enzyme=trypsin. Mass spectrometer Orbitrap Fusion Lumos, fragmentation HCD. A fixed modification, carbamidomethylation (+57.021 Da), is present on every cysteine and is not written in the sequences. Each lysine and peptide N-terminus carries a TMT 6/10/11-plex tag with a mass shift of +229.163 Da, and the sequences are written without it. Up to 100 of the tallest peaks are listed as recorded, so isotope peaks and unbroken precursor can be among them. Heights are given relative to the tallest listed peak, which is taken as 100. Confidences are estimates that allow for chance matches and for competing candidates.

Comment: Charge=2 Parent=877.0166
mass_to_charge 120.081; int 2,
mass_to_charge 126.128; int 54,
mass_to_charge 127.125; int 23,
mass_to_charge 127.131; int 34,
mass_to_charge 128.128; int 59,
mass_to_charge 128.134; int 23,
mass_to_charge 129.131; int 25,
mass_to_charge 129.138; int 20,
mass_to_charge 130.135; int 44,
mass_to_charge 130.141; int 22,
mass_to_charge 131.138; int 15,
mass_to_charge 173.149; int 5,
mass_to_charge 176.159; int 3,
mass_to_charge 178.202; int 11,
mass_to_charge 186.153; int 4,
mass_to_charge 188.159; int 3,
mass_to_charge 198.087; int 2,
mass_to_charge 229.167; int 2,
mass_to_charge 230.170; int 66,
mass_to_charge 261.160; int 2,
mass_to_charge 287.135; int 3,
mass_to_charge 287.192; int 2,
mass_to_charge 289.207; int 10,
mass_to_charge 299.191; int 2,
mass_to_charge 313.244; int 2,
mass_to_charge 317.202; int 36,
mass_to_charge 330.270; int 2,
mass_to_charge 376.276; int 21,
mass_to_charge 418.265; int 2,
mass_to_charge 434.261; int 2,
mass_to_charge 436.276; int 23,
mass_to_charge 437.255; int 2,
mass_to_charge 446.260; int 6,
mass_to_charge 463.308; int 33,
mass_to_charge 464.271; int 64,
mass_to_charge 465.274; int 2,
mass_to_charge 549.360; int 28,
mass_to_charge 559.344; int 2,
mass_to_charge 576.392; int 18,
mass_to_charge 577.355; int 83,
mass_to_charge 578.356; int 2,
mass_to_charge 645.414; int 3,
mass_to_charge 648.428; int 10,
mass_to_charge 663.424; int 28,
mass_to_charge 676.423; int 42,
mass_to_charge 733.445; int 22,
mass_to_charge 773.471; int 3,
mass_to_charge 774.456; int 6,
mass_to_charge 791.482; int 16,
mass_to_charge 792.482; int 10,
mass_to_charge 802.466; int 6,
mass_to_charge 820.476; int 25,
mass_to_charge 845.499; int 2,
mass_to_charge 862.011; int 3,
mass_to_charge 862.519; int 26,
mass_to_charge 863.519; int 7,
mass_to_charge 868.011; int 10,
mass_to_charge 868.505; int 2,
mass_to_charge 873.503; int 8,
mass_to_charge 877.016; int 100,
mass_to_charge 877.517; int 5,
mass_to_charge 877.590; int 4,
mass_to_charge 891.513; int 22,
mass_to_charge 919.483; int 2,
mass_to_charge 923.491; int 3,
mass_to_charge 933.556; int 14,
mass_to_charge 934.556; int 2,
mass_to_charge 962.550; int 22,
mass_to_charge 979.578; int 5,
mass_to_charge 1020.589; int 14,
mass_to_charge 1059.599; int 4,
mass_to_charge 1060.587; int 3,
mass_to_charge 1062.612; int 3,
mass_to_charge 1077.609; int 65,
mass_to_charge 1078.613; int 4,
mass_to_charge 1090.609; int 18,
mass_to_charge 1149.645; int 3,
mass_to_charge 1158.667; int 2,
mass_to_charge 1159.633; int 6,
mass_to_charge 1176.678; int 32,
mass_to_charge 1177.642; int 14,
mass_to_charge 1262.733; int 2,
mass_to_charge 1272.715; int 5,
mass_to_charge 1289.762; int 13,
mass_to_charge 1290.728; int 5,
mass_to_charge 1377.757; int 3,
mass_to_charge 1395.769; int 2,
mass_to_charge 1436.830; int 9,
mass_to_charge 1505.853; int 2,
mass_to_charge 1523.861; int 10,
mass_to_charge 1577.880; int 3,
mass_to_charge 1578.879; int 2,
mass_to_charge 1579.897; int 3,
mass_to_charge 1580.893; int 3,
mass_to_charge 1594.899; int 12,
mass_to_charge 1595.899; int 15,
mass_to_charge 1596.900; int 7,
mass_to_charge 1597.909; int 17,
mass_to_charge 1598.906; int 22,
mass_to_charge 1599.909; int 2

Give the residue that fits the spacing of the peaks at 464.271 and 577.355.
Peak-to-peak difference 113.084; matches leucine or isoleucine (L/I), residue mass 113.084.

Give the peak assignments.
mz,ion
376.276,y1
463.308,y2
576.392,y3
663.424,y4
791.482,y5
862.519,y6
933.556,y7
1020.589,y8
1077.609,y9
1176.678,y10
1289.762,y11
1436.830,y12
317.202,b1
464.271,b2
577.355,b3
676.423,b4
733.445,b5
820.476,b6
891.513,b7
962.550,b8
1090.609,b9
1177.642,b10
1290.728,b11
1377.757,b12
645.414,y4-H2O
773.471,y5-H2O
774.456,y5-NH3
845.499,y6-NH3
1059.599,y9-H2O
1060.587,y9-NH3
1158.667,y10-H2O
446.260,b2-H2O
559.344,b3-H2O
802.466,b6-H2O
873.503,b7-H2O
1159.633,b10-H2O
1272.715,b11-H2O
289.207,a1
436.276,a2
549.360,a3
648.428,a4
792.482,a6
863.519,a7
934.556,a8
1062.612,a9
1149.645,a10
1262.733,a11
868.011,prec-H2O++
877.016,prec++
261.160,int FL
287.135,int AQS
120.081,immonium F
230.170,whole tag
126.128,reporter ion
127.125,reporter ion
127.131,reporter ion
128.128,reporter ion
128.134,reporter ion
129.131,reporter ion
129.138,reporter ion
130.135,reporter ion
130.141,reporter ion
131.138,reporter ion
465.274,b2 iso1
578.356,b3 iso1
868.505,prec-H2O++ iso1
877.517,prec++ iso1
1078.613,y9 iso1

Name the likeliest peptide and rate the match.
1. SFLVGSAAQSLSK: confident